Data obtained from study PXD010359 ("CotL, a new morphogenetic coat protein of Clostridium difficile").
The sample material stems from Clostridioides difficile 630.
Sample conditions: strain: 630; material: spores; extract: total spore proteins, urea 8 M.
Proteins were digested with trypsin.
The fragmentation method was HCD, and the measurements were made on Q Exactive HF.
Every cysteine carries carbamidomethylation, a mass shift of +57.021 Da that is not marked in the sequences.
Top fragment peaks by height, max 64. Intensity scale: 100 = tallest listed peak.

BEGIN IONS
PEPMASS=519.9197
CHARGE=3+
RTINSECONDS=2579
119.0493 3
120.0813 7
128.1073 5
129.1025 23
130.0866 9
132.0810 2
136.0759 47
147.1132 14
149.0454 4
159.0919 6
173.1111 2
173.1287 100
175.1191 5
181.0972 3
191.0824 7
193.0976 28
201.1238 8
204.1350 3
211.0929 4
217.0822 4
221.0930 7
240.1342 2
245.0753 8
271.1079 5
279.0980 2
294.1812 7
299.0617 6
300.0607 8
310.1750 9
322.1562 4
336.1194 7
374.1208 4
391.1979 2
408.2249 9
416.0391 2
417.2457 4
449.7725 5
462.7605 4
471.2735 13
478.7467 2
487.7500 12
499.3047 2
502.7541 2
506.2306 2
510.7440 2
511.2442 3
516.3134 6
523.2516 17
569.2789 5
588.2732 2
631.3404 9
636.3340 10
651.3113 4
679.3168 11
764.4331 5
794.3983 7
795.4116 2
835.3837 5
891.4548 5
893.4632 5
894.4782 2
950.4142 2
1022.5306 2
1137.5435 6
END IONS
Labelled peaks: 120.0813 Imm-F; 129.1025 y1-H2O; 130.0866 y1-NH3; 136.0759 Imm-Y; 147.1132 y1; 173.1287 a2; 193.0976 GY-CO internal; 201.1238 b2; 217.0822 DE-CO internal; 221.0930 GY internal; 240.1342 b3-H2O; 245.0753 DE internal; 279.0980 YD internal; 294.1812 y2; 336.1194 GYD internal; 374.1208 DEE internal; 391.1979 y3-NH3; 408.2249 y3; 502.7541 y8-H2O 2+; 506.2306 y4-NH3; 523.2516 y4; 569.2789 y9 2+; 636.3340 y5; 679.3168 y11 2+; 764.4331 y6; 893.4632 y7; 1137.5435 y9
Plausible peptides: {"SLGYDEEKIN[Deamidated]NFK": "almost certain, 98%"}
PTMs: deamidation on N10; Formula: C69H104N16O25; Calculated mass: 1556.7359 Da; Precursor mass error: +0.9 ppm; Share of listed intensity explained: 67%; Cleavages seen: 9 of 12; Residues whose order the peaks leave open: S1-L2, G3-Y4, D5-E6